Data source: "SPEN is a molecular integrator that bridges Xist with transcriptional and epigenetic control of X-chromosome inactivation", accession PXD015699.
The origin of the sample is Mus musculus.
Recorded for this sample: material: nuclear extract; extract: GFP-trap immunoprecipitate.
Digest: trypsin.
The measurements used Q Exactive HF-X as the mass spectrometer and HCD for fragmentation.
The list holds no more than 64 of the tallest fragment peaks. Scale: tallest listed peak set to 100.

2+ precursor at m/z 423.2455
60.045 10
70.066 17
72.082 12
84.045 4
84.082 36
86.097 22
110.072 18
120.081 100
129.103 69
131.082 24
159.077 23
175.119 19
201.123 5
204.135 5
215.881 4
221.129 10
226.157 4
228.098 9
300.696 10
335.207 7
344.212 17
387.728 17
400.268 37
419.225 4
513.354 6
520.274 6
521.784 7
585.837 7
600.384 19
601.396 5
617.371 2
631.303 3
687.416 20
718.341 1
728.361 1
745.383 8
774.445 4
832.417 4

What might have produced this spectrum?
ASSSLPKR
ID confidence: confident, 99%

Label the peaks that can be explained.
[(60.045, "imm(S)"), (70.066, "imm(P)"), (84.082, "imm(K-NH3)"), (86.097, "imm(L/I)"), (131.082, "a2"), (159.077, "b2"), (175.119, "y1"), (201.123, "internal-SL"), (226.157, "internal-PK"), (228.098, "b3-H2O"), (300.696, "y5++"), (335.207, "y6-H2O++"), (344.212, "y6++"), (387.728, "y7++"), (400.268, "y3"), (513.354, "y4"), (600.384, "y5"), (687.416, "y6"), (774.445, "y7")]

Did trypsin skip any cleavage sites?
Count: 1. Location: after K7.

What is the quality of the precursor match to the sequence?
The mass error is -0.3 ppm, as the calculated m/z is 423.2456.

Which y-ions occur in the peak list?
y1, y3, y4, y5, y6 and y7.